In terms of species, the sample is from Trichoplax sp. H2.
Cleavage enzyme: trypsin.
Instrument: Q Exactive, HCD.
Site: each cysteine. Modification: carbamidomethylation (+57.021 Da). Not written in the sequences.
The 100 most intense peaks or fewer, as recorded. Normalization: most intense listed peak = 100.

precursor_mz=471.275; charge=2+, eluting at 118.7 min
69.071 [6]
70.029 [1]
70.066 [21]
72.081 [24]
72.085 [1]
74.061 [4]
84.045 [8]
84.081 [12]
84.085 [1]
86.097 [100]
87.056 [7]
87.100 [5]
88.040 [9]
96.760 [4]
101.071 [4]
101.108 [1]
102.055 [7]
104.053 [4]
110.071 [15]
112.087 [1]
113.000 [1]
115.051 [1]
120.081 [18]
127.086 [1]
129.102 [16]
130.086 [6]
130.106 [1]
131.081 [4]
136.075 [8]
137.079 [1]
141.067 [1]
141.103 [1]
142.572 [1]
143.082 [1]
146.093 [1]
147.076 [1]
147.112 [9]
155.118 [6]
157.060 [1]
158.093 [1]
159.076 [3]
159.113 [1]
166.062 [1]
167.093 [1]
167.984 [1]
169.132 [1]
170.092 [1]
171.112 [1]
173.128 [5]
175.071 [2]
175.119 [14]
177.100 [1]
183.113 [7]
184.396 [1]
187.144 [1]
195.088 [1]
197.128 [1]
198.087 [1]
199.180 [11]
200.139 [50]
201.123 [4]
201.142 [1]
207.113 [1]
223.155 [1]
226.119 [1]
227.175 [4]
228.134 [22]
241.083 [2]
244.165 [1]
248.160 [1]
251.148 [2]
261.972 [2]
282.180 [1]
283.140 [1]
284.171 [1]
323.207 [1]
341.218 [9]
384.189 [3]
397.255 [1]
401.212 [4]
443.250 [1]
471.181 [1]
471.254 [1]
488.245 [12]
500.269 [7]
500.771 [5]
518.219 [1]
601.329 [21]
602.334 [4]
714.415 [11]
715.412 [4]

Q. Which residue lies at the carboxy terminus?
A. Arginine, symbol R.

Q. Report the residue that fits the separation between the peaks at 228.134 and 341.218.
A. Difference 113.084, in line with leucine or isoleucine (L/I) (residue mass 113.084).

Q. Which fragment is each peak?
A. 175.119 is y1 +R, 401.212 is y3 +PE, 488.245 is y4 +S, 601.329 is y5 +I, 714.415 is y6 +I, 228.134 is b2 +NL, 341.218 is b3 +I, 158.093 is y1-NH3, 384.189 is y3-NH3, 323.207 is b3-H2O, 87.056 is a1, 200.139 is a2, 173.128 is internal IS-CO, 183.113 is internal IS-H2O, 199.180 is internal LI-CO, 201.123 is internal IS, 227.175 is internal LI, 70.066 is imm(P), 84.045 is imm(E-H2O), 86.097 is imm(L/I), 102.055 is imm(E), 112.087 is imm(R-NH3), 87.100 is imm(L/I) M+1, 201.142 is a2 M+1, 602.334 is y5 M+1, 715.412 is y6 M+1

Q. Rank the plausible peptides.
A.
  NLIISPER	99%

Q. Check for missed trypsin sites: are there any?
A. Missed cleavages: none.